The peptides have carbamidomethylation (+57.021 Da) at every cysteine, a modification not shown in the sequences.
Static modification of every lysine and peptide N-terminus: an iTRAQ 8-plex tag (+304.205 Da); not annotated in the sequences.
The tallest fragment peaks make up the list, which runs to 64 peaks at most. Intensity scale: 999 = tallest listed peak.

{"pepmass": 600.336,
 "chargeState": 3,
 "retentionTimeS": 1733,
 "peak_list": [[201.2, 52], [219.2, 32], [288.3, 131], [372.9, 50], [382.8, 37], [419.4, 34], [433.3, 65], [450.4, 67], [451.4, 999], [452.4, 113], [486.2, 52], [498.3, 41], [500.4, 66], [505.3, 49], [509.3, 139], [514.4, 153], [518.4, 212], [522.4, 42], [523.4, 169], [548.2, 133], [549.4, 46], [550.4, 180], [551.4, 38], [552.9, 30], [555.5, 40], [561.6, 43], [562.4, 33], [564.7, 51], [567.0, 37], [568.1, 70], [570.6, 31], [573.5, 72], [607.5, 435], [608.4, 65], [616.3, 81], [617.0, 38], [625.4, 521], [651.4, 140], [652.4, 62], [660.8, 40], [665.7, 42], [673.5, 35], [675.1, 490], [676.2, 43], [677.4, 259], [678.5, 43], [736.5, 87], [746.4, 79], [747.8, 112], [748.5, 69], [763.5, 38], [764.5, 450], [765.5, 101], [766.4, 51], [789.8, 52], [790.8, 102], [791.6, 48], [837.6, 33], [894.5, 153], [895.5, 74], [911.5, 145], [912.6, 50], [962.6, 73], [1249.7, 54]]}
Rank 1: SADVSPTTEGVK, probability 99%
Calculated monoisotopic mass: 1797.9934 Da | Explained intensity: 64% | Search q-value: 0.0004 | From protein: Tripartite motif-containing protein 2 (Trim2, D3ZQG6) | Protein positions: 424-435 | Precursor neutral mass: 1797.986 Da | Order not fixed by the main ion series: S1-V4, P6-T7
Annotation:
451.4	y1
550.4	y2
607.5	y3
736.5	y4
837.6	y5
419.4	y5(2+)
518.4	y7(2+)
677.4	b4
764.5	b5
962.6	b7
1249.7	b10
625.4	b10(2+)
675.1	b11(2+)
433.3	y1-18
509.3	y7-18(2+)
552.9	y8-18(2+)
746.4	b5-18
523.4	b8-18(2+)
616.3	b10-18(2+)
452.4	y1 iso1
551.4	y2 iso1
608.4	y3 iso1
678.5	b4 iso1
765.5	b5 iso1

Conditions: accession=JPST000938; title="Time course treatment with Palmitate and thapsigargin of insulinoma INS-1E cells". The sample comes from Rattus rattus. Recorded for this sample: material: INS-1E insulinoma cells; strain: INS-1E. Protein cleavage by trypsin. Note that the data were acquired on LTQ Orbitrap Velos with CID fragmentation. Fragments were measured at unit resolution, so match them within 0.5 m/z.